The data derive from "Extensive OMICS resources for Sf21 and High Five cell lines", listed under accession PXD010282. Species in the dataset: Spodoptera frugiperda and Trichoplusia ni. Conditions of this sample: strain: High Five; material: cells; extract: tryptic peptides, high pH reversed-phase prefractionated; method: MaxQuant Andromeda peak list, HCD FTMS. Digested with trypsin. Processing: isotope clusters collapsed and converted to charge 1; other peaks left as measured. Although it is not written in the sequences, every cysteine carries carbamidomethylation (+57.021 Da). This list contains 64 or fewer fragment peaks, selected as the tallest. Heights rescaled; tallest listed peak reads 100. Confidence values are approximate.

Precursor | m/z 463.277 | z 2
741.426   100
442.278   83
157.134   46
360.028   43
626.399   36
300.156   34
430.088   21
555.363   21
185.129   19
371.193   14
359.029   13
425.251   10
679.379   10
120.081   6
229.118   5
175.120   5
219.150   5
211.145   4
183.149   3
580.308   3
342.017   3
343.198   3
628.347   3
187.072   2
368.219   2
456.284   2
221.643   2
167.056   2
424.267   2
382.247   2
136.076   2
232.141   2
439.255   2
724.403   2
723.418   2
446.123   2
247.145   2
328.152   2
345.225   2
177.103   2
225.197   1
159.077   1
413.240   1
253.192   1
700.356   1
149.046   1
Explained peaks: y1 175.120; y2 232.141; y3 345.225; y4 442.278; y4^2 221.643; y5 555.363; y6 626.399; y7 741.426; b2 185.129; b3 300.156; b4 371.193; y4-H2O 424.267; y4-NH3 425.251; y7-H2O 723.418; y7-NH3 724.403; a2 157.134; a4 343.198; DA-CO internal 159.077; LP-CO internal 183.149; DA internal 187.072; LP internal 211.145; LD internal 229.118; LDAL internal 413.240
Best hit: ALDALPLGR
Certainty: 99%
Mods: none; Monoisotopic mass: 924.5393 Da; Intensity explained: 75%; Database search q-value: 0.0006; From protein: Dedicator of cytokinesis protein 1 isoform X1 (LOC113495489, A0A7E5VP45); Protein positions: 828-836; Order not shown by the fragments: A1-L2